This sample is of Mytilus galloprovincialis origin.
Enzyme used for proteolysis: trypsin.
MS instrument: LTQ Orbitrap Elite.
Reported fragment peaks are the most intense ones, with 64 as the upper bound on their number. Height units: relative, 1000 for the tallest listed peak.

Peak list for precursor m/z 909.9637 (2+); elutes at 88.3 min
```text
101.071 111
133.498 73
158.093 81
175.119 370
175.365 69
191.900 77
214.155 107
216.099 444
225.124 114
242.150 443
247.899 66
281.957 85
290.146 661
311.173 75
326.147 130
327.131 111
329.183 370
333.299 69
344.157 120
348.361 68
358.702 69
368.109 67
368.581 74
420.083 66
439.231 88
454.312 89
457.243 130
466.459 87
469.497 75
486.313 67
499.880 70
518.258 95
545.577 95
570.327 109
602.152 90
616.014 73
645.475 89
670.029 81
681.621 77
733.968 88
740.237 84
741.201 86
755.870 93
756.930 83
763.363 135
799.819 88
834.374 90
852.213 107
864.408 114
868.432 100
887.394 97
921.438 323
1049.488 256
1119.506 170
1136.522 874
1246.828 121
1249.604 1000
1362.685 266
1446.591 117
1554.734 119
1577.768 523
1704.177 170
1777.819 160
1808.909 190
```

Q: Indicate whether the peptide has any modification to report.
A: No, there is none to report.

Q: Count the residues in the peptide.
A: Residues: 17.

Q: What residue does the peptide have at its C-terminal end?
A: Arginine, symbol R.

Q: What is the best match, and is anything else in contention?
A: IQSQILSQGTGSTIDDR
Estimated confidence: almost certain
Alternatives: none found

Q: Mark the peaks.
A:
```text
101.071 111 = immonium Q
133.498 73 = unassigned
158.093 81 = y1-NH3+
175.119 370 = y1+
175.365 69 = unassigned
191.900 77 = unassigned
214.155 107 = a2+
216.099 444 = internal QS
225.124 114 = b2-NH3+
242.150 443 = b2+
247.899 66 = unassigned
281.957 85 = unassigned
290.146 661 = y2+
311.173 75 = b3-H2O+
326.147 130 = internal QSQ-H2O
327.131 111 = unassigned
329.183 370 = b3+
333.299 69 = unassigned
344.157 120 = internal QSQ
348.361 68 = unassigned
358.702 69 = unassigned
368.109 67 = unassigned
368.581 74 = unassigned
420.083 66 = unassigned
439.231 88 = b4-H2O+
454.312 89 = unassigned
457.243 130 = b4+
466.459 87 = unassigned
469.497 75 = unassigned
486.313 67 = unassigned
499.880 70 = unassigned
518.258 95 = y4+
545.577 95 = unassigned
570.327 109 = b5+
602.152 90 = unassigned
616.014 73 = unassigned
645.475 89 = unassigned
670.029 81 = unassigned
681.621 77 = unassigned
733.968 88 = unassigned
740.237 84 = unassigned
741.201 86 = unassigned
755.870 93 = unassigned
756.930 83 = unassigned
763.363 135 = y7+
799.819 88 = unassigned
834.374 90 = unassigned
852.213 107 = unassigned
864.408 114 = y8+
868.432 100 = unassigned
887.394 97 = unassigned
921.438 323 = y9+
1049.488 256 = y10+
1119.506 170 = y11-NH3+
1136.522 874 = y11+
1246.828 121 = unassigned
1249.604 1000 = y12+
1362.685 266 = y13+
1446.591 117 = unassigned
1554.734 119 = unassigned
1577.768 523 = y15+
1704.177 170 = unassigned
1777.819 160 = unassigned
1808.909 190 = unassigned
```

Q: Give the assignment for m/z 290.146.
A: m/z 290.146 is assigned as y2+, that is, the last 2 residues (DR), charge 1+.